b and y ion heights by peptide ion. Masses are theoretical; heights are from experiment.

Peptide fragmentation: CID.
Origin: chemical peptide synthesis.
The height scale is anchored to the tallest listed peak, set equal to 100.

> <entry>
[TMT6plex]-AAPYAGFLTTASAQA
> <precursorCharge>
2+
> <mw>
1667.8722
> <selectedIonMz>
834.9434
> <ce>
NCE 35
mass	int [%]	Annotation
301.207	16	b1
372.244	21	b2
376.183	16	y4
447.220	16	y5
548.267	26	y6
632.361	32	b4
649.315	100	y7
703.398	47	b5
760.419	32	b6
762.399	58	y8
907.488	32	b7
909.468	11	y9
966.489	16	y10
1020.572	53	b8
1037.526	21	y11
1121.619	42	b9
1222.667	42	b10
1293.704	53	b11
1297.642	21	y13
1368.679	21	y14
1380.736	21	b12
1451.773	53	b13
//

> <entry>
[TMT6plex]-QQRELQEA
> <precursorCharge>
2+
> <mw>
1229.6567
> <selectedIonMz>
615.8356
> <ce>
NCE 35
mass	int [%]	Annotation
219.098	3	y2
358.229	9	b1
373.196	3	y6^2
386.219	9	b4^2
442.761	12	b5^2
486.287	9	b2
506.790	39	b6^2
571.312	100	b7^2
589.283	12	y5
642.388	3	b3
745.384	5	y6
771.431	5	b4
873.442	6	y7
884.515	3	b5
1012.574	9	b6
//

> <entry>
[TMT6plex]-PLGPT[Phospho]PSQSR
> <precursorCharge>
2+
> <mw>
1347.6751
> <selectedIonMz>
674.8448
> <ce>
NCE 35
mass	int [%]	Annotation
262.151	1	y2
390.210	2	y3
440.307	13	b2
497.328	15	b3
574.294	100	y5
594.381	3	b4
755.308	2	y6
775.395	9	b5
852.361	2	y7
909.383	4	y8
1022.467	1	y9
1087.539	2	b8
1174.571	1	b9
//

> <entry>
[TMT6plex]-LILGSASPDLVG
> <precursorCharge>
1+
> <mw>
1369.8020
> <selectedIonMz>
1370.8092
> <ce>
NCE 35
mass	int [%]	Annotation
456.338	6	b2
569.422	10	b3
626.444	5	b4
713.476	12	b5
745.373	2	y8
784.513	13	b6
802.394	1	y9
871.545	35	b7
968.598	9	b8
1028.562	3	y11
1083.625	52	b9
1196.709	26	b10
1295.777	100	b11
//

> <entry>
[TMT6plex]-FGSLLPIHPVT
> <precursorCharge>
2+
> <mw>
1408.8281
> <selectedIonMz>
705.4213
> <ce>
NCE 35
mass	int [%]	Annotation
316.187	24	y3
377.239	17	b1
434.260	1	b2
445.279	1	y8^2
453.246	8	y4
521.292	2	b3
547.832	100	b8^2
566.330	3	y5
596.358	16	b9^2
634.376	41	b4
645.892	83	b10^2
663.382	35	y6
747.460	72	b5
776.466	3	y7
844.513	7	b6
889.551	2	y8
957.597	96	b7
1033.604	4	y10
1094.656	99	b8
//

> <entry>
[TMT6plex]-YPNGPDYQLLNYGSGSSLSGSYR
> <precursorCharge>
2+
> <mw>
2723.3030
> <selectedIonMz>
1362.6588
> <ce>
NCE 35
mass	int [%]	Annotation
393.234	10	b1
482.236	4	y4
490.286	6	b2
569.268	14	y5
604.329	10	b3
661.351	8	b4
667.802	4	y13^2
682.352	8	y6
758.403	4	b5
769.384	10	y7
856.416	14	y8
873.430	84	b6
913.437	18	y9
926.447	2	y17^2
983.961	8	y18^2
1000.469	16	y10
1032.487	4	y19^2
1036.494	12	b7
1057.491	56	y11
1060.998	8	y20^2
1118.019	6	y21^2
1164.552	18	b8
1166.546	46	y22^2
1220.554	34	y12
1277.636	34	b9
1334.597	56	y13
1390.720	12	b10
1447.681	34	y14
1504.763	20	b11
1560.765	28	y15
1667.827	14	b12
1688.824	14	y16
1724.848	4	b13
1811.880	6	b14
1851.887	100	y17
1868.902	4	b15
1955.934	4	b16
1966.914	2	y18
//

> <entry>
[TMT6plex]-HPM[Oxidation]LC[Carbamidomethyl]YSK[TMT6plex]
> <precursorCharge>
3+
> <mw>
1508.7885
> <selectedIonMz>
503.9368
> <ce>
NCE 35
mass	int [%]	Annotation
232.158	2	y2^2
306.162	27	b3^2
313.689	3	y3^2
362.704	22	b4^2
367.229	66	b1
376.276	21	y1
393.704	6	y4^2
442.720	37	b5^2
450.247	6	y5^2
463.308	75	y2
464.282	31	b2
523.764	8	y6^2
567.767	4	b7^2
572.291	100	y7^2
611.317	10	b3
626.371	62	y3
724.401	9	b4
786.402	18	y4
884.432	3	b5
899.486	9	y5
//

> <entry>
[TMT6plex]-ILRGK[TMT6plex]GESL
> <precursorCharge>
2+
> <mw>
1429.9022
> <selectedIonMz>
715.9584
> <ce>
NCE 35
mass	int [%]	Annotation
343.254	8	b1
456.338	5	b2
488.293	1	y7^2
513.863	5	b5^2
542.374	11	b6^2
544.835	4	y8^2
606.895	100	b7^2
612.439	11	b3
650.411	41	b8^2
669.461	1	b4
762.456	3	y5
819.477	22	y6
975.578	3	y7
1088.662	7	y8
//

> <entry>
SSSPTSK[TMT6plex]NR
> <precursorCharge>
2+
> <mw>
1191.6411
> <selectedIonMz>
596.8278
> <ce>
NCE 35
mass	int [%]	Annotation
175.071	6	b2
289.162	3	y2
359.156	2	b4
367.230	5	y4^2
417.753	3	y5^2
466.280	100	y6^2
509.772	61	b8^2
547.236	5	b6
553.312	21	y8^2
646.420	5	y3
733.452	5	y4
834.500	7	y5
904.494	9	b7
931.552	24	y6
1018.537	31	b8
//